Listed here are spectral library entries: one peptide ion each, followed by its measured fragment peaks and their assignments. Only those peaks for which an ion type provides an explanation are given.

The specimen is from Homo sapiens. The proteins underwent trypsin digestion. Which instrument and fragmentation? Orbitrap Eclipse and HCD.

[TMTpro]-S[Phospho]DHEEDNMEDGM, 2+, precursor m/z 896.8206
110.071  12 immonium H
150.058  7 y1+
207.079  6 y2+
305.214  3 tag ion
341.108  5 internal-EDN-H2O
359.119  3 internal-EDN
376.117  3 internal-MED
489.262  39 b2-H3PO4+
490.159  3 internal-EDNM
500.220  71 b6-H3PO4++
549.208  14 b6++
557.241  100 b7-H3PO4++
587.239  4 b2+
597.225  5 b7-H2O++
597.717  4 b7-NH3++
606.229  23 b7++
622.761  15 b8-H3PO4++
626.321  27 b3-H3PO4+
671.749  2 b8++
687.283  5 b9-H3PO4++
724.298  3 b3+
744.796  6 b10-H3PO4++
755.363  16 b4-H3PO4+
884.404  6 b5-H3PO4+
999.430  10 b6-H3PO4+
1113.473  11 b7-H3PO4+
Posterior probability: 0.99

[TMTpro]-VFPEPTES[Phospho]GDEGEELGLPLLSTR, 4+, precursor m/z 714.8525
120.080  6 immonium F
158.092  2 y1-NH3+
159.076  2 internal-EG-CO
171.112  4 internal-LG
173.128  2 internal-LS-CO
175.118  9 y1+
181.097  3 internal-PT-H2O
183.149  15 internal-LP-CO
187.071  6 internal-EG
199.107  5 internal-PT
201.123  2 internal-LS
211.143  13 internal-LP
227.102  7 internal-PE
241.081  5 internal-EE-H2O
259.092  3 internal-EE
259.139  2 y2-NH3+
276.166  3 y2+
298.103  3 internal-EGE-H2O
305.214  7 tag ion
310.139  3 internal-EPT-H2O
316.113  3 internal-EGE
324.227  5 internal-LPL
328.149  2 internal-EPT
343.712  18 y6++
346.171  3 y3-NH3+
363.198  9 y3+
376.287  10 a1+
404.282  50 b1+
476.281  21 y4+
523.355  5 a2+
551.350  69 b2+
589.365  13 y5+
648.403  2 b3+
667.195  4 internal-PTES[Phospho]GD
668.407  3 y6-H2O+
669.392  5 y6-NH3+
686.417  100 y6+
749.449  10 a4+
777.444  66 b4+
799.500  7 y7+
856.521  40 y8+
957.531  2 b6-H2O+
969.605  7 y9+
975.543  5 b6+
1098.646  5 y10+
1104.584  2 b7+
Posterior probability: 0.99

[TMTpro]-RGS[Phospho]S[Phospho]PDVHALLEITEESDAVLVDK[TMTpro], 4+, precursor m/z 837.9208
110.071  5 immonium H
185.164  10 internal-VL-CO
213.086  6 internal-PD
213.159  6 internal-VL
231.097  11 internal-TE
241.081  11 internal-EE-H2O
259.092  6 internal-EE
274.103  5 internal-SDA
305.213  15 tag ion
360.139  9 internal-TEE
377.681  10 b4-H3PO4++
434.184  9 b8+++
451.319  57 y1+
457.863  17 b9+++
495.558  17 b10+++
532.709  16 b6++
533.253  15 b11+++
566.346  100 y2+
576.266  43 b12+++
582.244  6 b7++
601.784  10 b8-H3PO4++
637.303  10 b9-H3PO4++
647.644  6 b14+++
650.772  17 b8++
665.414  68 y3+
686.291  19 b9++
693.845  14 b10-H3PO4++
742.833  22 b10++
750.386  7 b11-H3PO4++
750.888  9 b11-H3PO4++ iso1
754.356  6 b4-H3PO4+
778.498  50 y4+
799.375  15 b11++
801.024  8 b18+++
801.359  13 b18+++ iso1
814.908  24 b12-H3PO4++
863.895  36 b12++
864.397  43 b12++ iso1
871.448  6 b13-H3PO4++
871.950  8 b13-H3PO4++ iso1
877.565  8 y5+
920.437  13 b13++
920.939  18 b13++ iso1
961.956  8 b14-H2O++
962.457  12 b14-NH3++
Posterior probability: 0.99

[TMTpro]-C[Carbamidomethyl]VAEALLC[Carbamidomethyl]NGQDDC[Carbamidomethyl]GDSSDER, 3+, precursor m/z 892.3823
158.092  2 y1-NH3+
172.071  2 internal-NG
175.118  17 y1+
186.087  2 internal-GQ
201.086  10 internal-AE
245.076  1 internal-DE
272.123  2 internal-AEA
274.121  4 internal-LC[Carbamidomethyl]
275.080  6 internal-C[Carbamidomethyl]N
276.064  2 internal-DC[Carbamidomethyl]
286.150  4 y2-H2O+
287.134  3 y2-NH3+
300.130  1 internal-NGQ
304.161  67 y2+
305.214  2 tag ion
332.102  8 internal-C[Carbamidomethyl]NG
333.085  3 internal-DC[Carbamidomethyl]G
359.119  2 internal-QDD
388.164  1 internal-LC[Carbamidomethyl]N
402.161  2 y3-NH3+
419.187  4 y3+
437.249  3 a1+
445.185  2 internal-LC[Carbamidomethyl]NG
460.160  2 internal-C[Carbamidomethyl]NGQ
465.244  27 b1+
506.219  8 y4+
536.318  5 a2+
564.313  38 b2+
575.241  3 y5-H2O+
593.251  35 y5+
607.355  2 a3+
635.349  35 b3+
708.278  5 y6+
736.397  5 a4+
747.286  1 y7-H2O+
764.391  65 b4+
765.299  17 y7+
807.433  5 a5+
817.419  2 b5-H2O+
835.429  100 b5+
907.319  2 y8-H2O+
908.306  3 y8-NH3+
920.517  5 a6+
925.329  25 y8+
930.501  2 b6-H2O+
948.512  45 b6+
1022.344  2 y9-H2O+
1040.354  17 y9+
1061.595  13 b7+
1137.372  3 y10-H2O+
1155.381  18 y10+
1221.622  2 b8+
1265.428  2 y11-H2O+
1266.416  3 y11-NH3+
1283.440  3 y11+
1284.445  3 y11+ iso1
1322.450  2 y12-H2O+
1340.460  11 y12+
1437.480  4 y13-NH3+
1454.502  6 y13+
1455.507  7 y13+ iso1
1597.511  5 y14-NH3+
1614.535  5 y14+
1615.536  6 y14+ iso1
Posterior probability: 0.99

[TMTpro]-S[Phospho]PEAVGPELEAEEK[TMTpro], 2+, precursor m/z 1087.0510
284.122  29 internal-GPE
298.138  15 internal-PEA
305.213  65 tag ion
340.185  10 internal-PEL
397.206  13 internal-PEAV
451.318  100 y1+
472.212  11 b1+
580.361  71 y2+
600.330  63 b3-H3PO4+
670.312  8 a3+
671.366  94 b4-H3PO4+
691.392  11 y3-H2O+
698.306  19 b3+
709.403  40 y3+
769.342  25 b4+
770.434  83 b5-H3PO4+
780.440  73 y4+
827.456  33 b6-H3PO4+
840.415  8 a5+
868.411  15 b5+
891.471  12 y5-H2O+
909.481  39 y5+
1022.565  29 y6+
1053.551  14 b8-H3PO4+
1054.551  18 b8-H3PO4+ iso1
1166.633  10 b9-H3PO4+
1167.637  11 b9-H3PO4+ iso1
1230.644  7 y8-H2O+
1248.661  35 y8+
1287.671  11 y9-H2O+
1295.674  8 b10-H3PO4+
1305.682  70 y9+
1404.750  18 y10+
1475.785  7 y11+
Posterior probability: 0.99

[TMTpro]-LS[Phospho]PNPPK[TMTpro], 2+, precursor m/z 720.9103
305.214  26 tag ion
390.303  15 a1+
418.298  24 b1+
451.319  47 y1+
487.319  58 b2-H3PO4+
548.372  31 y2+
584.372  5 b3-H3PO4+
627.413  5 y3-H2O+
645.424  100 y3+
698.414  31 b4-H3PO4+
759.467  5 y4+
795.466  3 b5-H3PO4+
796.391  5 b4+
856.519  8 y5+
925.539  1 y6-H3PO4+
Posterior probability: 0.99